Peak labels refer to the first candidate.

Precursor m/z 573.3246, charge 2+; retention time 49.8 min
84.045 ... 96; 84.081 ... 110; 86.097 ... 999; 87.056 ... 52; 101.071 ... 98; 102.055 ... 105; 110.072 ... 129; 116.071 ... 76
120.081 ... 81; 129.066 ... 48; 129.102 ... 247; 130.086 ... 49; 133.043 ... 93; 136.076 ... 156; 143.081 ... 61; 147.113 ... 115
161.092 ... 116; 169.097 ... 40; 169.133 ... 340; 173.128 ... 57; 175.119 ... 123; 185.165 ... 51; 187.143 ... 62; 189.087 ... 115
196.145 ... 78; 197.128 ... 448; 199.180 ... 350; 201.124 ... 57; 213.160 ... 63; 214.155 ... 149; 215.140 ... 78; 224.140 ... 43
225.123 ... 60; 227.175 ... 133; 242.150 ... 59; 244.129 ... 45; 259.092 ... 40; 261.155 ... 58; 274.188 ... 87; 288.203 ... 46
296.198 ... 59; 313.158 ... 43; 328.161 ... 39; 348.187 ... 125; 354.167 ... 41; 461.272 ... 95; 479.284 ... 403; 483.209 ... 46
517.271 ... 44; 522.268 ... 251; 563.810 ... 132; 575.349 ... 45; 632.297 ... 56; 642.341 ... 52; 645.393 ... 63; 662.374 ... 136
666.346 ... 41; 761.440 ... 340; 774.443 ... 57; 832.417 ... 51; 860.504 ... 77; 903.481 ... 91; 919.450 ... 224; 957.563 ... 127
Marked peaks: [(86.097, "immonium L/I"), (479.284, "y9²⁺"), (761.440, "y7"), (129.102, "y1-H2O"), (662.374, "y6"), (957.563, "y9"), (161.092, "a2"), (147.113, "y1"), (189.087, "b2"), (84.081, "immonium K-NH3"), (102.055, "immonium E"), (84.045, "immonium E-H2O"), (860.504, "y8"), (296.198, "internal PVV"), (130.086, "y1-NH3")]
Suggested sequence: STPVVSSVLEK
ID confidence: high, 99%
Modified residues: none | Chemical formula: C50H88N12O18 | Theoretical neutral mass: 1144.6340 Da | Error: +0.6 ppm | Backbone bonds with an ion: 5 of 10 | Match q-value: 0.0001 | Protein: Uncharacterized protein (GL50803_007422, A8BXA7) | Position in protein: 313-323 | Species: Giardia intestinalis | Order taken from the database: S1-T2, S6-E10
Further peaks fit a co-eluting peptide: LISSLDQDVR [z=2] - y1 175.119, b2 227.175, y2 274.188, y4 517.271, y5 632.297, y7 832.417, y8 919.450

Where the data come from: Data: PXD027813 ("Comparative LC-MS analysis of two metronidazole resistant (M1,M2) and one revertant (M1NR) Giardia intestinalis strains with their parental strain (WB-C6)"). Origin (species): Giardia lamblia ATCC 50803. Experimental condition: material: trophozoite cells; medium: TYI-S-33; strain: WB-C6; genotype: parental, metronidazole sensitive. Proteolysis: trypsin. Spectra were recorded on Q Exactive Plus using HCD fragmentation.